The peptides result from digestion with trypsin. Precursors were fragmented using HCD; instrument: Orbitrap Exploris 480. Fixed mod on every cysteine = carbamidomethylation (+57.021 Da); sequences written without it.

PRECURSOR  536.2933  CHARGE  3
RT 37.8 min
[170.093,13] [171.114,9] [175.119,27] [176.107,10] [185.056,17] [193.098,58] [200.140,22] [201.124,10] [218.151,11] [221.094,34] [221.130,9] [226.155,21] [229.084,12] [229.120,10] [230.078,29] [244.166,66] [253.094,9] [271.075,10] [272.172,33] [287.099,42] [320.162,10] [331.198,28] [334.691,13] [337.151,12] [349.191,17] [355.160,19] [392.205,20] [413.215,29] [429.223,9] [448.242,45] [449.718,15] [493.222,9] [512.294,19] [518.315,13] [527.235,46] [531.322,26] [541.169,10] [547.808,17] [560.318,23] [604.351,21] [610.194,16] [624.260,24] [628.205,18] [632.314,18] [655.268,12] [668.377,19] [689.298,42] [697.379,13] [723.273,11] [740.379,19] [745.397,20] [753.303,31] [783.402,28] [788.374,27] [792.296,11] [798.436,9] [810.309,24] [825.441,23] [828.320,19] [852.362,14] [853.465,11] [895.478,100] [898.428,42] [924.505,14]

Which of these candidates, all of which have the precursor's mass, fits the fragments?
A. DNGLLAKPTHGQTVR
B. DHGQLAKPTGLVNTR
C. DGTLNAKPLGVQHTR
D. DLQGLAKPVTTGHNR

Answer: A
Matched b and y ions stand at 11 for A, 2 for B, 4 for C and 3 for D.

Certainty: 99%
Identified fragments:
| m/z | ion |
|---|---|
| 895.478 | y8+ |
| 448.242 | y8++ |
| 287.099 | b3+ |
| 230.078 | b2+ |
| 175.119 | y1+ |
| 560.318 | y5+ |
| 604.351 | y11++ |
| 512.294 | y9++ |
| 547.808 | y10++ |
| 349.191 | y6++ |
| 697.379 | y6+ |